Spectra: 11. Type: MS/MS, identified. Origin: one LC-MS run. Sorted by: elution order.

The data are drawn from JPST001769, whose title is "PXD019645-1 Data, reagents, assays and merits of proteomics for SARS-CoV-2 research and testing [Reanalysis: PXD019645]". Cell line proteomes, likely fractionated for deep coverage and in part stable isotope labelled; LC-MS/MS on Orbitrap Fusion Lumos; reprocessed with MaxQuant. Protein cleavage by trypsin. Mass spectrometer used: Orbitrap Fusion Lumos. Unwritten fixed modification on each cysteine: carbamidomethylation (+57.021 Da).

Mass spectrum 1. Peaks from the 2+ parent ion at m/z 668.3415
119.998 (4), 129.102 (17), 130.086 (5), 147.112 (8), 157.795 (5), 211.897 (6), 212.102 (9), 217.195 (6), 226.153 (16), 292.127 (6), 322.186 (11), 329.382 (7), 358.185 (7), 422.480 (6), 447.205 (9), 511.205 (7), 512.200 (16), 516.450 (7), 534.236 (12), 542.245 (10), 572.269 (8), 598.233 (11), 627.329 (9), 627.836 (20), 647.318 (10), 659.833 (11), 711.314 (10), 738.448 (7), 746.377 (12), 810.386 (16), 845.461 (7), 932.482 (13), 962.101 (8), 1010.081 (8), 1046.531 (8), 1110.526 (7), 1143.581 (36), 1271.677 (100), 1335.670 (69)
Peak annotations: 147.112 = y1; 511.205 = y4; 598.233 = y5; 711.314 = y6; 810.386 = y7; 1110.526 = y10; 226.153 = b2; 738.448 = b7; 129.102 = y1-H2O; 130.086 = y1-NH3; 534.236 = y5-CH4SO; 647.318 = y6-CH4SO; 932.482 = y9-CH4SO; 1046.531 = y10-CH4SO; 1143.581 = y11-CH4SO; 322.186 = b3-H2O; 659.833 = precursor-NH3^2; 1335.670 = precursor
Best hit: KPNSVVISCGM[Oxidation]K (prob. 0.99)
Intensity explained: 50% | Bond coverage: 6 of 11 | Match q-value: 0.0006

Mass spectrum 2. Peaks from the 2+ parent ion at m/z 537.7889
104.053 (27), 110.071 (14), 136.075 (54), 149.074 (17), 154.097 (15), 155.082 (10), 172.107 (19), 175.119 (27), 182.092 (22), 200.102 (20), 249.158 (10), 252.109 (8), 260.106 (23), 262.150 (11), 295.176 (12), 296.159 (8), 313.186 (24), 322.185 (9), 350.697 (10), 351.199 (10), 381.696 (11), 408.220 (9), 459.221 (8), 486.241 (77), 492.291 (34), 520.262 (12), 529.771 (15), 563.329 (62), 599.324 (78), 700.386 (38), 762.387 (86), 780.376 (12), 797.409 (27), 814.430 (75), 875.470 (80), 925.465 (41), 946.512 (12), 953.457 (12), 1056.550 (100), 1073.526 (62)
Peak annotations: 175.119 = y1; 262.150 = y2; 486.241 = y4; 599.324 = y5; 762.387 = y6; 381.696 = y6^2; 875.470 = y7; 946.512 = y8; 200.102 = b2; 313.186 = b3; 182.092 = b2-H2O; 295.176 = b3-H2O; 296.159 = b3-NH3; 459.221 = b4-NH3; 172.107 = a2; 110.071 = imm H; 136.075 = imm Y
Best hit: QALYLSHSR (prob. 0.99)
Intensity explained: 47% | Bond coverage: 7 of 8 | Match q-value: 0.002

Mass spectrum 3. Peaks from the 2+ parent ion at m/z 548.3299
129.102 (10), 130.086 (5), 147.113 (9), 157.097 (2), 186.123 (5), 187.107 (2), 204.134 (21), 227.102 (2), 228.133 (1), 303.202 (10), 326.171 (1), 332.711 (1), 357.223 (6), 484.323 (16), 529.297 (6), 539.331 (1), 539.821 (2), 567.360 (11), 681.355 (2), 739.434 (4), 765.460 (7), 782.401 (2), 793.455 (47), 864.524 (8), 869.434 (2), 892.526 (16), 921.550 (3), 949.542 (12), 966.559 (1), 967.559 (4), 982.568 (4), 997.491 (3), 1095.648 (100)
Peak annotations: 147.113 = y1; 204.134 = y2; 303.202 = y3; 529.297 = y5; 739.434 = y7; 982.568 = y9; 357.223 = b3; 567.360 = b5; 332.711 = b6^2; 793.455 = b7; 892.526 = b8; 949.542 = b9; 129.102 = y1-H2O; 130.086 = y1-NH3; 186.123 = y2-H2O; 187.107 = y2-NH3; 765.460 = a7; 864.524 = a8; 921.550 = a9; 1095.648 = precursor; 157.097 = internal-VG; 227.102 = internal-PE; 326.171 = internal-PEV
Best hit: ISRPLPEVGK (prob. 0.99)
Intensity explained: 89% | Bond coverage: 7 of 9 | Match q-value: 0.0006

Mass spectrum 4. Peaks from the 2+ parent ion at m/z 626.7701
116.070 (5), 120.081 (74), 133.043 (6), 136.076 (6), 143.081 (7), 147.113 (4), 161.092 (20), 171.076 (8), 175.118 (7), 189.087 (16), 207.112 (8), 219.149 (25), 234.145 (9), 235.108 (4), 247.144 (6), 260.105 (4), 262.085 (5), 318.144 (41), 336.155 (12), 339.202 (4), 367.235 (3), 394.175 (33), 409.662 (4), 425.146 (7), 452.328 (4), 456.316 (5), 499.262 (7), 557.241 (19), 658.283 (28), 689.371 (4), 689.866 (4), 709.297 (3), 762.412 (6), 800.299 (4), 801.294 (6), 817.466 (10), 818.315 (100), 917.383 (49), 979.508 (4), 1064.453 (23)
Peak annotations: 147.113 = y1; 234.145 = y2; 394.175 = y3; 557.241 = y4; 658.283 = y5; 818.315 = y6; 409.662 = y6^2; 917.383 = y7; 1064.453 = y8; 189.087 = b2; 336.155 = b3; 800.299 = y6-H2O; 801.294 = y6-NH3; 171.076 = b2-H2O; 318.144 = b3-H2O; 161.092 = a2; 207.112 = internal-SF-CO; 219.149 = internal-FV-CO; 235.108 = internal-SF; 247.144 = internal-FV; 260.105 = internal-VC; 262.085 = internal-CT; 425.146 = internal-CTY; 120.081 = imm F; 133.043 = imm C(cam); 136.076 = imm Y
Best hit: TSFVCTYCSK (prob. 0.99)
Intensity explained: 88% | Bond coverage: 8 of 9 | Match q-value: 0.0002

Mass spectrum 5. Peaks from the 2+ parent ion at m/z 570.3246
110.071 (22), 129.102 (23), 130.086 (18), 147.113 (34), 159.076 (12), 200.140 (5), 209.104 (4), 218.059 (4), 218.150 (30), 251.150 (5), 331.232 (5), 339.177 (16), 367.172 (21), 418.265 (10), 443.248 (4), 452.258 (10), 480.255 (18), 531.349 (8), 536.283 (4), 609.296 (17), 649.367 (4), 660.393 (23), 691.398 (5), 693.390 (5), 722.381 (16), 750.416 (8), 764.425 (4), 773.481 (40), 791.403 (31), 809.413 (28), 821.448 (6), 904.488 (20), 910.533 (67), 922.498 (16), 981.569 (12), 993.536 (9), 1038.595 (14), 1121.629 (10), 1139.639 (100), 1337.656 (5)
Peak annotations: 147.113 = y1; 218.150 = y2; 331.232 = y3; 418.265 = y4; 531.349 = y5; 660.393 = y6; 773.481 = y7; 910.533 = y8; 981.569 = y9; 1038.595 = y10; 159.076 = b2; 367.172 = b4; 480.255 = b5; 609.296 = b6; 722.381 = b7; 809.413 = b8; 922.498 = b9; 993.536 = b10; 129.102 = y1-H2O; 130.086 = y1-NH3; 200.140 = y2-H2O; 791.403 = b8-H2O; 904.488 = b9-H2O; 339.177 = a4; 452.258 = a5; 1139.639 = precursor; 209.104 = internal-AH; 251.150 = internal-HL; 443.248 = internal-LELS; 110.071 = imm H
Best hit: TGAHLELSLAK (prob. 0.99)
Intensity explained: 92% | Bond coverage: 10 of 10 | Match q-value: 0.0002

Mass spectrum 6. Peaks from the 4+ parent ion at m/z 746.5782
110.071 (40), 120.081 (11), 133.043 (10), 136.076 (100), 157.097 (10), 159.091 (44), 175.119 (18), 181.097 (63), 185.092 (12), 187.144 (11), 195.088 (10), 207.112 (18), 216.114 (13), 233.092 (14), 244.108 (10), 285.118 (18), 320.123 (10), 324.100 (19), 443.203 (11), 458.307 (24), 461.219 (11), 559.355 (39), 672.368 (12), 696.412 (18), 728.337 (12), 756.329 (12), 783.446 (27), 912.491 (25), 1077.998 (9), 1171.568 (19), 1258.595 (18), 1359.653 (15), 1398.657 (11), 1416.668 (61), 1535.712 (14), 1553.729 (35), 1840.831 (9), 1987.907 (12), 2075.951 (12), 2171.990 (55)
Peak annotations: 175.119 = y1; 458.307 = y4; 559.355 = y5; 696.412 = y6; 783.446 = y7; 912.491 = y8; 1171.568 = y11; 1258.595 = y12; 1359.653 = y13; 1416.668 = y14; 1553.729 = y15; 1840.831 = y18; 1987.907 = y19; 2171.990 = y21; 324.100 = b2; 1398.657 = y14-H2O; 1535.712 = y15-H2O; 157.097 = internal-PS-CO; 185.092 = internal-PS; 195.088 = internal-HG; 216.114 = internal-GW-CO; 244.108 = internal-GW; 110.071 = imm H; 120.081 = imm F; 133.043 = imm C(cam); 136.076 = imm Y; 159.091 = imm W
Best hit: YCSGTGWPSFSEAHGTSGSDESHTGILR (prob. 0.99)
Intensity explained: 76% | Bond coverage: 15 of 27 | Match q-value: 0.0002

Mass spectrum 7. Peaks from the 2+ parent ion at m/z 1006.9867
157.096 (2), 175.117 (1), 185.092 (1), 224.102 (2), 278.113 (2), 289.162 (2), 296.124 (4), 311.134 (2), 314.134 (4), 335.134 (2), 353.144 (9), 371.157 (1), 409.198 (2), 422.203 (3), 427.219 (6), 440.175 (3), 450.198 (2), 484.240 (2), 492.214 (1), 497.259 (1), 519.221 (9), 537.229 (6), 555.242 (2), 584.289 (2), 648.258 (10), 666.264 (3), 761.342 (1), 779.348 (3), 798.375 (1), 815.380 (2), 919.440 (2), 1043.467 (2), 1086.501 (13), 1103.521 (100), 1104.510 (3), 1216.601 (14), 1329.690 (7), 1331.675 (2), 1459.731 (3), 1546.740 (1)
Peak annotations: 175.117 = y1; 289.162 = y2; 497.259 = y4; 584.289 = y5; 919.440 = y8; 1103.521 = y10; 1216.601 = y11; 1329.690 = y12; 314.134 = b3; 371.157 = b4; 555.242 = b6; 409.198 = y3-NH3; 815.380 = y7-NH3; 1086.501 = y10-NH3; 296.124 = b3-H2O; 353.144 = b4-H2O; 450.198 = b5-H2O; 537.229 = b6-H2O; 666.264 = b7-H2O; 779.348 = b8-H2O; 157.096 = internal-PS-CO; 185.092 = internal-PS; 427.219 = internal-PSEL
Best hit: EPSGPSELIPSSTFSAHNR (prob. 0.99)
Intensity explained: 80% | Bond coverage: 11 of 18 | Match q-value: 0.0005

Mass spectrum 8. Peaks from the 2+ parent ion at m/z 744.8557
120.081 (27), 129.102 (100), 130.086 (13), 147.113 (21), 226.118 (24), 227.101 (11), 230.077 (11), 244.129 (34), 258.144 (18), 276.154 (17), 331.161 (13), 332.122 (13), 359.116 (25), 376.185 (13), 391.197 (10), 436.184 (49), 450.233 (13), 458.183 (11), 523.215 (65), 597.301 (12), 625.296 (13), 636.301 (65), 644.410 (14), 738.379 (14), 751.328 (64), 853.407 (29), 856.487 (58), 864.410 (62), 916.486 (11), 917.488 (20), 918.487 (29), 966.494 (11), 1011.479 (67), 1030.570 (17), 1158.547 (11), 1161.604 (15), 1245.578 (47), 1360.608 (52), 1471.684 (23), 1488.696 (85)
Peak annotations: 147.113 = y1; 276.154 = y2; 436.184 = y3; 523.215 = y4; 636.301 = y5; 751.328 = y6; 864.410 = y7; 1011.479 = y8; 1158.547 = y9; 1245.578 = y10; 1360.608 = y11; 244.129 = b2; 331.161 = b3; 625.296 = b5; 738.379 = b6; 853.407 = b7; 966.494 = b8; 129.102 = y1-H2O; 130.086 = y1-NH3; 258.144 = y2-H2O; 226.118 = b2-H2O; 227.101 = b2-NH3; 597.301 = a5; 1488.696 = precursor; 376.185 = internal-FLD; 120.081 = imm F
Best hit: KDSFFLDLSCEK (prob. 0.99)
Intensity explained: 78% | Bond coverage: 11 of 11 | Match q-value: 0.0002

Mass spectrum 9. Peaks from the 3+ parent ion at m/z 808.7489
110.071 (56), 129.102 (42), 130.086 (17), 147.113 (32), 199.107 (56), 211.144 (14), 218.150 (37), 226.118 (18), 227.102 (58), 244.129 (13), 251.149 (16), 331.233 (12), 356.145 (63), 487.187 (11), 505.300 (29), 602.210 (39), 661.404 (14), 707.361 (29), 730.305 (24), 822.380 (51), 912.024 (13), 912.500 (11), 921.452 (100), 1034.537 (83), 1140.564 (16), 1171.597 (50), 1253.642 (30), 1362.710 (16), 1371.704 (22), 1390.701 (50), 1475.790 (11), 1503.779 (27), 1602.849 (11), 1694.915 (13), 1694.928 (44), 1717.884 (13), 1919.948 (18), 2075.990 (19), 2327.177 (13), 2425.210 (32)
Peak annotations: 147.113 = y1; 218.150 = y2; 331.233 = y3; 505.300 = y5; 707.361 = y7; 822.380 = y8; 921.452 = y9; 1034.537 = y10; 1171.597 = y11; 1371.704 = y13; 1694.928 = y16; 912.024 = y17^2; 2327.177 = y21; 227.102 = b2; 356.145 = b3; 487.187 = b4; 602.210 = b5; 730.305 = b6; 1140.564 = b10; 1253.642 = b11; 1390.701 = b12; 1503.779 = b13; 1602.849 = b14; 1717.884 = b15; 1919.948 = b17; 129.102 = y1-H2O; 130.086 = y1-NH3; 2075.990 = b19-H2O; 199.107 = a2; 1362.710 = a12; 1475.790 = a13; 211.144 = internal-PL; 244.129 = internal-DK; 251.149 = internal-LH; 661.404 = internal-PLISLH; 110.071 = imm H
Best hit: PEEMDKPLISLHLVDSDSSLAK (prob. 0.99)
Intensity explained: 94% | Bond coverage: 17 of 21 | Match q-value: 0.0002

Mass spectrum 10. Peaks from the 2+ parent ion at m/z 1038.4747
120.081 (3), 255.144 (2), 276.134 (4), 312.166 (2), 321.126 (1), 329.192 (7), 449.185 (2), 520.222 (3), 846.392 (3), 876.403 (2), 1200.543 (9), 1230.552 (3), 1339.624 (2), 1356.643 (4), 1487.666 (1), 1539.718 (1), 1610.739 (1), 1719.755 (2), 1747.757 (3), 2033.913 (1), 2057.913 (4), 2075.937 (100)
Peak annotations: 329.192 = y3; 846.392 = y7; 1200.543 = y10; 1356.643 = y11; 321.126 = b2; 449.185 = b3; 520.222 = b4; 876.403 = b7; 1230.552 = b10; 1487.666 = b12; 1747.757 = b14; 255.144 = y2-NH3; 312.166 = y3-NH3; 1339.624 = y11-NH3; 1610.739 = y14-NH3; 1719.755 = a14; 2075.937 = precursor; 120.081 = imm F
Best hit: [Acetyl]-MFQAAERPQEWAMEGPR (prob. 0.99)
Intensity explained: 94% | Bond coverage: 8 of 16 | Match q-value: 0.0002

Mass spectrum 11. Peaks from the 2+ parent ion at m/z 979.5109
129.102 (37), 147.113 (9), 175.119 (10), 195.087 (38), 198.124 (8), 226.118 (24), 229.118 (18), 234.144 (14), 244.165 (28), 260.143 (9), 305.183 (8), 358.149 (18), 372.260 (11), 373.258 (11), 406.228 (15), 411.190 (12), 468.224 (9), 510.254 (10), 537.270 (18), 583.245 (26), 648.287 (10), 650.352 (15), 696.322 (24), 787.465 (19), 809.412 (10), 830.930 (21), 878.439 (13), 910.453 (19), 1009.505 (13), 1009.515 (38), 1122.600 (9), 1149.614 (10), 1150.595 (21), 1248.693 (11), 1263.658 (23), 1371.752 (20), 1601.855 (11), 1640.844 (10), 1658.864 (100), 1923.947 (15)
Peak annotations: 147.113 = y1; 234.144 = y2; 305.183 = y3; 406.228 = y4; 537.270 = y5; 650.352 = y6; 1149.614 = y11; 1248.693 = y12; 1658.864 = y16; 229.118 = b2; 809.412 = b8; 129.102 = y1-H2O; 1640.844 = y16-H2O; 411.190 = internal-PPSE; 510.254 = internal-PPSEV
Best hit: VEAPPSEVADTLVIMTASK (prob. 0.99)
Intensity explained: 40% | Bond coverage: 10 of 18 | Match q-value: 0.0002